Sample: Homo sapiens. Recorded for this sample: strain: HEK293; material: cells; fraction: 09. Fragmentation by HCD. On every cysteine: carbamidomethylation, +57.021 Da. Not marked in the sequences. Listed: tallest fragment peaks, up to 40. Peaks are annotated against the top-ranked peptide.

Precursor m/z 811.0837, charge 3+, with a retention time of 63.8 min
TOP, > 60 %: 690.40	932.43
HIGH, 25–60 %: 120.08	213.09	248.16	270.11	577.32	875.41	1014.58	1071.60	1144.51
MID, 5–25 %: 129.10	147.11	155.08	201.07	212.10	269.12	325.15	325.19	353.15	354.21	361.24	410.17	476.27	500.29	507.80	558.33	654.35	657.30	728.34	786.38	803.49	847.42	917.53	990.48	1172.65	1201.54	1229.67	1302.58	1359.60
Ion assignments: y1 147.11, y2 248.16, y3 361.24, y4 476.27, y5 577.32, y6 690.40, y7 803.49, y8 917.53, y9 1014.58, y9^2+ 507.80, y10 1071.60, y11 1172.65, y12 1229.67, y1-H2O 129.10, int(GP) 155.08, int(PN) 212.10, int(PD) 213.09, int(GPN) 269.12, int(GPD) 270.11, int(PNI) 325.19, int(PNILTD) 654.35, Imm-F 120.08
Best match: [Acetyl]-RKIWCFGPDGTGPNILTDITK
Probability: 0.98
Could also be: n/a
Mods: acetylation on the N-terminus | Mass error: -3.0 ppm | Explained intensity: 60% | Protein's organism: Homo sapiens | Order taken from the database: R1-D9